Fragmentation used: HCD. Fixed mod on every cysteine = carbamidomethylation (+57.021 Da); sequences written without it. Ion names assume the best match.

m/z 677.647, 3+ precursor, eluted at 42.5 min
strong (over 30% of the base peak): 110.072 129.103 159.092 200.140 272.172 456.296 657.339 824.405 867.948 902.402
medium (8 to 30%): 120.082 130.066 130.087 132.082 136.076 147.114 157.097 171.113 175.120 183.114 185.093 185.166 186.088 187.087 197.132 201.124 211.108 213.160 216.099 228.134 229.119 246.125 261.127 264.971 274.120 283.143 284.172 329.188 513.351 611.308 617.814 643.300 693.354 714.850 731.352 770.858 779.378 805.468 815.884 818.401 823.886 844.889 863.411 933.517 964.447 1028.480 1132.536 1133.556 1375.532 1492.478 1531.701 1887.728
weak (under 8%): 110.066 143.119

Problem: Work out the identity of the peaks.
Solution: 175.120 y_1; 272.172 y_2; 513.351 y_4; 805.468 y_6; 933.517 y_7; 657.339 y_10++; 714.850 y_11++; 779.378 y_12++; 844.889 y_13++; 902.402 y_14++; 228.134 b_2; 770.858 y_12-NH3++; 211.108 b_2-NH3; 200.140 a_2; 110.072 imm H; 136.076 imm Y

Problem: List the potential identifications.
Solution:
1. NLDMEDHQDQEYIKPR (confidence 0.99)

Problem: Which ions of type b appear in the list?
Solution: b2.

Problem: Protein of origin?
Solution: UBX domain-containing protein 2B (UBXN2B, Q14CS0), residues 194 to 209.

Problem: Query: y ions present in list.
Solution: y1, y2, y4, y6, y7, y10, y11, y12, y13 and y14.

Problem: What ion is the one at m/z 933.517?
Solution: It is y_7 at m/z 933.517: the last 7 residues (QEYIKPR), charge 1+.